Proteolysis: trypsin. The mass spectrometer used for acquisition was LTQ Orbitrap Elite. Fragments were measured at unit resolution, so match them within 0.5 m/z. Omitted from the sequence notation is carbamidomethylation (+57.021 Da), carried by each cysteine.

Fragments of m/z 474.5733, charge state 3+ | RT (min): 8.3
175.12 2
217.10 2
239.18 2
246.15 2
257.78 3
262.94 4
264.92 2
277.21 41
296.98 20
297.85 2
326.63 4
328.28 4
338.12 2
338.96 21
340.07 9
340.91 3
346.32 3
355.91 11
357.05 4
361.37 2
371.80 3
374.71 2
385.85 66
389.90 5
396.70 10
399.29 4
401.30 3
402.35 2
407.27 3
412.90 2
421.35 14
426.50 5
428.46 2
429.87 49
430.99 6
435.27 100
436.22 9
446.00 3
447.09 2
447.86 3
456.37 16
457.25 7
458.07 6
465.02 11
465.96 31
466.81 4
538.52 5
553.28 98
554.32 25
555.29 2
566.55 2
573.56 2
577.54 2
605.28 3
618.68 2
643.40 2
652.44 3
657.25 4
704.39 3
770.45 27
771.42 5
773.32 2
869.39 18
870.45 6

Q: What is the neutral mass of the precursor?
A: 1420.698 Da = 3 × (m/z − 1.00728).

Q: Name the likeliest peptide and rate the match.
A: DRGAPCLVPGSHR
Match confidence: almost certain

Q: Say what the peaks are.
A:
mz,ion
175.12,y1
277.21,y5++
326.63,y6++
385.85,b7++
399.29,y3
435.27,b8++
456.37,y4
553.28,y5
554.32,y5 isotope
652.44,y6
657.25,b6
770.45,b7
771.42,b7 isotope
869.39,b8
870.45,b8 isotope